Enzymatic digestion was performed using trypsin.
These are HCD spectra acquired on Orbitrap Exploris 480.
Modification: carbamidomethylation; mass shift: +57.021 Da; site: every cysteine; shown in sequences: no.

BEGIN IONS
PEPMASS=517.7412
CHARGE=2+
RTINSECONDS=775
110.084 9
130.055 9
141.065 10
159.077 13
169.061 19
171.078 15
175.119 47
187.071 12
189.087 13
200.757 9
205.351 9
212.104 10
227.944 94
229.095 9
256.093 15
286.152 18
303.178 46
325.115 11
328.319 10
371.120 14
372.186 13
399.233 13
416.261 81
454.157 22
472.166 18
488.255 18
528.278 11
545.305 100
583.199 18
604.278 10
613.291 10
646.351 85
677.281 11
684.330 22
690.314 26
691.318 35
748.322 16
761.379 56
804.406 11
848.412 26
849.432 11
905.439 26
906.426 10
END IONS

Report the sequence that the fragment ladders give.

The neutral mass is 1033.468 Da for the 2+ precursor at m/z 517.7412.

Reading from the C-terminal end, the y series starts at water plus a proton (19.018):
y1 175.119: +156.101 = R
y2 303.178: +128.059 = Q
y3 416.261: +113.083 = L/I
y4 545.305: +129.044 = E
y5 646.351: +101.046 = T
y6 761.379: +115.028 = D
y7 848.412: +87.033 = S
y8 905.439: +57.027 = G
Delta (MH+ - last y): 129.04 = E

The match is EGSDTELQR (calculated mass 1033.468 Da). Note that the steps do not separate L from I.

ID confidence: very high
Identified fragments: a2 (159.077) | b2-H2O (169.061) | y1 (175.119) | b2 (187.071) | b3-H2O (256.093) | y2-NH3 (286.152) | y2 (303.178) | b4-H2O (371.120) | y6-H2O²⁺ (372.186) | y3-NH3 (399.233) | y3 (416.261) | b5-H2O (472.166) | y4-NH3 (528.278) | y4 (545.305) | y5 (646.351) | y6 (761.379) | y7 (848.412) | y8 (905.439)